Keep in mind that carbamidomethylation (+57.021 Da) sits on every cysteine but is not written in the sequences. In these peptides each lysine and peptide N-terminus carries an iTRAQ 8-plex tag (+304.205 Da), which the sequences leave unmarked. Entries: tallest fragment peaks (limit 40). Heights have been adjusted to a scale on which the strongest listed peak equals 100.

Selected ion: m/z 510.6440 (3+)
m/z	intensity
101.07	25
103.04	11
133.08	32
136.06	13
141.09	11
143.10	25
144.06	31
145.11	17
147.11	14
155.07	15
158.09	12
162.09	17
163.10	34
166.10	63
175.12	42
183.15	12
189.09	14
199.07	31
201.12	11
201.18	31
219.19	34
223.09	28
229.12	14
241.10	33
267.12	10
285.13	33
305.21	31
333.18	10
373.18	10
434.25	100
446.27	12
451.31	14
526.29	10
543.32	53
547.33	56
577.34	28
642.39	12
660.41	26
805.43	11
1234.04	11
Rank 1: EIIIDVPLASR
Reliability: secure, 99%
Modifications: only the fixed ones
Molecular formula: C62[13C]7H120N17[15N]O20
Precursor error: -1.9 ppm
Intensity explained: 37%
Bonds covered: 8 of 10
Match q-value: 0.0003
Precursor neutral mass: 1528.910 Da
Residues whose order the peaks leave open: I4-D5, A9-S10
Fragment assignments:
- b1, 434.25
- b2, 547.33
- y5, 543.32
- y1, 175.12
- cleaved tag, 305.21
- b3, 660.41
- y1-NH3, 158.09
- y6, 642.39
- y4, 446.27
- y3, 333.18
- y5-NH3, 526.29

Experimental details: The digestion used trypsin. Spectra were acquired by HCD fragmentation; the instrument was Q Exactive HF.